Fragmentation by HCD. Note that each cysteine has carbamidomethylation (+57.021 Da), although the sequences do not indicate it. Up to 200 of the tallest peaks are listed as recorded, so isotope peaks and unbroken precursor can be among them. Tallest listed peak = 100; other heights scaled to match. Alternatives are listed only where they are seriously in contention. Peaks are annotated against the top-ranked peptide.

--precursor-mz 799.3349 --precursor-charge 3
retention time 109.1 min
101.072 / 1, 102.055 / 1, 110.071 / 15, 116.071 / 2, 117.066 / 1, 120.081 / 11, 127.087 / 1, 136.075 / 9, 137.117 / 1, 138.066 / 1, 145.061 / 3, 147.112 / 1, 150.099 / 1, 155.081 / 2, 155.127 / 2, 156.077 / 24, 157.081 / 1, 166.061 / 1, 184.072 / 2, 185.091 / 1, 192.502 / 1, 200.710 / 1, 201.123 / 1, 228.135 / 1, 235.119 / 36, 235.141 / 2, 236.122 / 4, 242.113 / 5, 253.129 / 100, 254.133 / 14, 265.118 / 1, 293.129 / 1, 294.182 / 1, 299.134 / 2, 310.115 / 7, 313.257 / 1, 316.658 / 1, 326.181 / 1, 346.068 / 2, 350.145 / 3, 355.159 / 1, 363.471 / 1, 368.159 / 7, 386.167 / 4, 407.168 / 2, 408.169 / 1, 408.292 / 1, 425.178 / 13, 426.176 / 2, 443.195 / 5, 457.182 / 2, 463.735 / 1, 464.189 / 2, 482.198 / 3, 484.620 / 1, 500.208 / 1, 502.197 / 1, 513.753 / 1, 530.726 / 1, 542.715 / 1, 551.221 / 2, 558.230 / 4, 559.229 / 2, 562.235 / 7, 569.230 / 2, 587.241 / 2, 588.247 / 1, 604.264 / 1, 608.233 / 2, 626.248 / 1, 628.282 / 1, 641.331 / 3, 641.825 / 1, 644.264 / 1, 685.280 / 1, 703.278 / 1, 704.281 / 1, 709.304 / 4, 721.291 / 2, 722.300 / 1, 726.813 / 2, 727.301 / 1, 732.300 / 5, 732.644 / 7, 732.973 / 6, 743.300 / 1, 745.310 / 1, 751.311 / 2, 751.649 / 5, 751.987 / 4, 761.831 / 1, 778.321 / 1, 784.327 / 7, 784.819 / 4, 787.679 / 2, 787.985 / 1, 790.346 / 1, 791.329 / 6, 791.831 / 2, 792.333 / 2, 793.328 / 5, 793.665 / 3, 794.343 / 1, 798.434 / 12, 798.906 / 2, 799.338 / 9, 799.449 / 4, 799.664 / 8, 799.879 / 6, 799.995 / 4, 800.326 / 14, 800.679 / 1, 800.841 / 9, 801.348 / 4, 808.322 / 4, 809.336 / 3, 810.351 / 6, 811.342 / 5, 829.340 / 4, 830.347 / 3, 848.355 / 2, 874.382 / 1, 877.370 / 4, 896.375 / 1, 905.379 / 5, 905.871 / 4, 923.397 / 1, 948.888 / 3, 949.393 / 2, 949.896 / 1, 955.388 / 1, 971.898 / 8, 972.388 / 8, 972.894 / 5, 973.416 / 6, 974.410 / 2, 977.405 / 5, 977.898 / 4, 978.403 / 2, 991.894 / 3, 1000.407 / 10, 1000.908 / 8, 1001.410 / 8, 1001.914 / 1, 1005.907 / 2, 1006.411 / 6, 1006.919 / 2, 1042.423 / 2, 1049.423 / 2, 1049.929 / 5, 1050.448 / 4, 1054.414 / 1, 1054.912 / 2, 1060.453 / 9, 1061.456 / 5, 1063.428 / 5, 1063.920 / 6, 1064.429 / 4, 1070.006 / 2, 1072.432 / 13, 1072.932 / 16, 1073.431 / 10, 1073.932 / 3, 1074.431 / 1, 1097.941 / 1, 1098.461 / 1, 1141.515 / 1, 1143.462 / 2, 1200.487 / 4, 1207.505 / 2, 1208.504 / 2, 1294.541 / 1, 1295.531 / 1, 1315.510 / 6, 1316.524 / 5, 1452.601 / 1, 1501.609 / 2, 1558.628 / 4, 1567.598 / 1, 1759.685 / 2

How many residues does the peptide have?
Length: 26 residues.

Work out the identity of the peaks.
y1 = 156.077 | y2 = 253.129 | y3 = 368.159 | y4 = 425.178 | y5 = 562.235 | y6 = 709.304 | y6²⁺ = 355.159 | y7 = 810.351 | y8 = 973.416 | y9 = 1060.453 | y9²⁺ = 530.726 | y10 = 1207.505 | y10²⁺ = 604.264 | y11 = 1294.541 | y13 = 1452.601 | y13²⁺ = 726.813 | y14²⁺ = 784.327 | y16²⁺ = 848.355 | y18²⁺ = 905.379 | y19²⁺ = 948.888 | y20²⁺ = 977.405 | y21²⁺ = 1005.907 | y22²⁺ = 1049.423 | y23²⁺ = 1097.941 | y24³⁺ = 751.311 | b2 = 145.061 | b4 = 299.134 | b5 = 386.167 | b6 = 443.195 | b7 = 500.208 | b8 = 587.241 | b9 = 644.264 | b12 = 829.340 | b24²⁺ = 1072.432 | y1-H2O = 138.066 | y2-H2O = 235.119 | y3-H2O = 350.145 | y4-H2O = 407.168 | y8-H2O = 955.388 | y9-H2O = 1042.423 | y18-H2O²⁺ = 896.375 | b3-H2O = 184.072 | b7-H2O = 482.198 | b8-H2O = 569.230 | b9-H2O = 626.248 | b12-H2O = 811.342 | b23-NH3²⁺ = 1006.411 | b24-H2O²⁺ = 1063.428 | a2 = 117.066 | a12 = 801.348 | precursor-H2O³⁺ = 793.328 | int. GP-CO = 127.087 | int. GP = 155.081 | int. PS = 185.091 | int. SGP = 242.113 | int. YT = 265.118 | int. HGD = 310.115 | int. FHGD = 457.182 | imm. H = 110.071 | imm. F = 120.081 | imm. Y = 136.075 | y1 13C = 157.081 | y2-H2O 13C = 236.122 | y2 13C = 254.133 | b8 13C = 588.247 | precursor-H2O³⁺ 13C = 793.665 | b12 13C = 830.347 | y19²⁺ 13C = 949.393 | y19²⁺ 13C2 = 949.896 | b23-NH3²⁺ 13C = 1006.919 | y9 13C = 1061.456 | b24-H2O²⁺ 13C = 1063.920 | b24-H2O²⁺ 13C2 = 1064.429 | b24²⁺ 13C = 1072.932 | b24²⁺ 13C2 = 1073.431 | b24²⁺ 13C3 = 1073.932 | y10 13C = 1208.504

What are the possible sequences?
1. GSGPSGGSGGGAN[+0.9840]GTSFSYTFHGDPH	99%